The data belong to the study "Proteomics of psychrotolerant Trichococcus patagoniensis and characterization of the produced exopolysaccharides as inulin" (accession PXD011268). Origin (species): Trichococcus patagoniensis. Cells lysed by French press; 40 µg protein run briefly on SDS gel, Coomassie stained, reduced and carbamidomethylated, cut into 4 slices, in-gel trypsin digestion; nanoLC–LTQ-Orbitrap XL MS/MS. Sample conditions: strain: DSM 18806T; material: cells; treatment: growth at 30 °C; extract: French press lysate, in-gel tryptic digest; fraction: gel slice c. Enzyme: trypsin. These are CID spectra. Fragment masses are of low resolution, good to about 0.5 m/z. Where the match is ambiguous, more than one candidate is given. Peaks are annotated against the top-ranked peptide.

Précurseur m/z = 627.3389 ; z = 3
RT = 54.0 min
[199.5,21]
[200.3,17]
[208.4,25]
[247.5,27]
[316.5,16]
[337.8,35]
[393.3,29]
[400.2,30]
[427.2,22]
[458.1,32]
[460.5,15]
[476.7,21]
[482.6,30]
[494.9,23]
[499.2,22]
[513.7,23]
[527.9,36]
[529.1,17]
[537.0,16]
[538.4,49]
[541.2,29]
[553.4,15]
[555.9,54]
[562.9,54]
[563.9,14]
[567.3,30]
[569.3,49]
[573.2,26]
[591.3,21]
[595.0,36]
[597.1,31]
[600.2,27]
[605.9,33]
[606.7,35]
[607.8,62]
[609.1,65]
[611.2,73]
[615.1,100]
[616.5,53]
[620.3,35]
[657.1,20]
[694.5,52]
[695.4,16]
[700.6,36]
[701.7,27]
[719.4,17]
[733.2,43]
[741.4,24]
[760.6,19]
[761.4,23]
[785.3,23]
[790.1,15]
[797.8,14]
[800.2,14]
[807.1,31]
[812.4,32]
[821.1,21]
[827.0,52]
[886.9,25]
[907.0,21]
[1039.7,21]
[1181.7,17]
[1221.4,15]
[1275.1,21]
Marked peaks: y6 (620.3); y7 (733.2); y10++ (562.9); y11 (1221.4); y11++ (611.2); y14++ (790.1)
Best match: LTSIMLPLYDIGAVAM(+15.99)R
How sure: 90%
Elemental formula: C84H142N20O24S2; Monoisotopic mass: 1878.9947 Da; Bond coverage: 5 of 16; Organism: Trichococcus patagoniensis; Order taken from the database: L1-S3, I4-L6, L8-D10, G12-R17